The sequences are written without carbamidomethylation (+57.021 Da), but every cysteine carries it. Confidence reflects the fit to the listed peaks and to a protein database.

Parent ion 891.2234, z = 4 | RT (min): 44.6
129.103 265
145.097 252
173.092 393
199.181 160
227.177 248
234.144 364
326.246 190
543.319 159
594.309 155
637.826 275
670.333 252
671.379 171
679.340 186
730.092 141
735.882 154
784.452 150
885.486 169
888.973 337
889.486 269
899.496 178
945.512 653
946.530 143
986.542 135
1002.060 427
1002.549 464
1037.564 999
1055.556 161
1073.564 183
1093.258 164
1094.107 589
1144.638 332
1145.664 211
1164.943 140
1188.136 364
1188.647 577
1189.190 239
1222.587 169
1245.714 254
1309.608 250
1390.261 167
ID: TAIKEQLDSSNSTIAILQTEKDKLELEITDSK [90%]
Modifications: none
Theoretical neutral mass: 3560.8673 Da
Error: -0.8 ppm
Bonds covered: 14 of 31
Organism: Homo sapiens
Peak identities:
129.103 265 <y1-H2O>
145.097 252 <a2>
173.092 393 <b2>
199.181 160 <internal-IL-CO>
227.177 248 <internal-IL>
234.144 364 <y2>
326.246 190 <unassigned>
543.319 159 <b5>
594.309 155 <b11 2+>
637.826 275 <b12 2+>
670.333 252 <unassigned>
671.379 171 <b6>
679.340 186 <b13-H2O 2+>
730.092 141 <unassigned>
735.882 154 <b14-H2O 2+>
784.452 150 <b7>
885.486 169 <unassigned>
888.973 337 <y15 2+>
889.486 269 <unassigned>
899.496 178 <b8>
945.512 653 <y16 2+>
946.530 143 <unassigned>
986.542 135 <unassigned>
1002.060 427 <y17 2+>
1002.549 464 <unassigned>
1037.564 999 <y18 2+>
1055.556 161 <b10-H2O>
1073.564 183 <b10>
1093.258 164 <unassigned>
1094.107 589 <y19 2+>
1144.638 332 <y20 2+>
1145.664 211 <unassigned>
1164.943 140 <unassigned>
1188.136 364 <y21 2+>
1188.647 577 <y21 2+ 13C>
1189.190 239 <unassigned>
1222.587 169 <unassigned>
1245.714 254 <unassigned>
1309.608 250 <unassigned>
1390.261 167 <unassigned>

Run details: Sample origin: Homo sapiens. Protein digestion was performed with trypsin. Peptide fragmentation: HCD.